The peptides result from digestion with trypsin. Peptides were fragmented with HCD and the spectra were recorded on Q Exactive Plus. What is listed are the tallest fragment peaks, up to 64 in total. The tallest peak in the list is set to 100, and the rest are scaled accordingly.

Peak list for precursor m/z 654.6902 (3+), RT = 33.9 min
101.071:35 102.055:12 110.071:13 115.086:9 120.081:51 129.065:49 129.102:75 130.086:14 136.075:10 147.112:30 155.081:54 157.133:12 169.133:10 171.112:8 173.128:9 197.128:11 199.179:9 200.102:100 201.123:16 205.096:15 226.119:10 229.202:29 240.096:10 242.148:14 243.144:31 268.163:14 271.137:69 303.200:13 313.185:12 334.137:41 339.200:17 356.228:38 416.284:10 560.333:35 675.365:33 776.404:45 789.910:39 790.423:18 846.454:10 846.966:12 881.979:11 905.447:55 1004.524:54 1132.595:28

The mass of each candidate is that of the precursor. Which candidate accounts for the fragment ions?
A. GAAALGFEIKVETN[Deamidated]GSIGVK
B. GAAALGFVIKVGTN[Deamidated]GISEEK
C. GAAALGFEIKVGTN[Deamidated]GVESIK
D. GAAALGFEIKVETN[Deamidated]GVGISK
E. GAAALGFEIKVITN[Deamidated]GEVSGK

Result: A, GAAALGFEIKVETN[Deamidated]GSIGVK. Tally of matched b and y ions: 14 for A, 7 for B, 9 for C, 12 for D and 9 for E.

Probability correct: 99%
Assigned peaks: a2 (101.071); imm. E (102.055); imm. F (120.081); b2 (129.065); y1-H2O (129.102); y1-NH3 (130.086); y1 (147.112); internal LG (171.112); internal SI-CO (173.128); b3 (200.102); internal SI (201.123); internal GF (205.096); internal ALG (242.148); a4 (243.144); b4 (271.137); y3 (303.200); internal AALG (313.185); internal GFE (334.137); y4 (416.284); y6 (560.333); y7 (675.365); y8 (776.404); y15++ (789.910); y16++ (846.454); y17++ (881.979); y9 (905.447); y10 (1004.524); y11 (1132.595)